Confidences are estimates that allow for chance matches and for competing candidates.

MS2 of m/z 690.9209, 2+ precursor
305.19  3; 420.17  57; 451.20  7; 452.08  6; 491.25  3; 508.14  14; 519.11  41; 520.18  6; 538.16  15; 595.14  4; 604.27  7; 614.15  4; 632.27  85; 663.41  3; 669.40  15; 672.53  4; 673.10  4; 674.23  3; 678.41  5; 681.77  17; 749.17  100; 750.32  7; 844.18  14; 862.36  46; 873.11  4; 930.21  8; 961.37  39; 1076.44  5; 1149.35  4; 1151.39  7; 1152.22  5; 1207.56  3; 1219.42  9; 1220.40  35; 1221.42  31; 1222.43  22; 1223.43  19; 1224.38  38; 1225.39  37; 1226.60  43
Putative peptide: (+304.21)-DVIGPSGK(+304.21)
Confidence: almost certain, 98%
Alternative assignments: none
Share of listed intensity explained: 59% | Cleavages seen: 6 of 7 | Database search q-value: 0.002 | Stretches of unproven order: G4-P5
Peak annotations:
305.19  3 "?"; 420.17  57 "b1+"; 451.20  7 "y1+"; 452.08  6 "?"; 491.25  3 "?"; 508.14  14 "y2+"; 519.11  41 "b2+"; 520.18  6 "b2+ 13C"; 538.16  15 "?"; 595.14  4 "y3+"; 604.27  7 "a3+"; 614.15  4 "b3-H2O+"; 632.27  85 "b3+"; 663.41  3 "?"; 669.40  15 "?"; 672.53  4 "?"; 673.10  4 "?"; 674.23  3 "?"; 678.41  5 "?"; 681.77  17 "p-H2O++"; 749.17  100 "y5+"; 750.32  7 "y5+ 13C"; 844.18  14 "y6-H2O+"; 862.36  46 "y6+"; 873.11  4 "?"; 930.21  8 "b7+"; 961.37  39 "y7+"; 1076.44  5 "?"; 1149.35  4 "?"; 1151.39  7 "?"; 1152.22  5 "?"; 1207.56  3 "?"; 1219.42  9 "?"; 1220.40  35 "?"; 1221.42  31 "?"; 1222.43  22 "?"; 1223.43  19 "?"; 1224.38  38 "?"; 1225.39  37 "?"; 1226.60  43 "?"

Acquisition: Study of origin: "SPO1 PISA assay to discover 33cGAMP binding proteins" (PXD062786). Species: Bacillus phage SPO1. Sample conditions: material: phage-infected cell lysate; extract: soluble protein after heat treatment (PISA); multiplexed conditions: buffer control, 3′3′-cGAMP 200 µM, 3′3′-cGG 200 µM; heat gradient 48–58 °C. Enzyme used for proteolysis: trypsin. Recorded with CID fragmentation (instrument: Orbitrap Eclipse). MS2 resolution: low (0.5 m/z tolerance).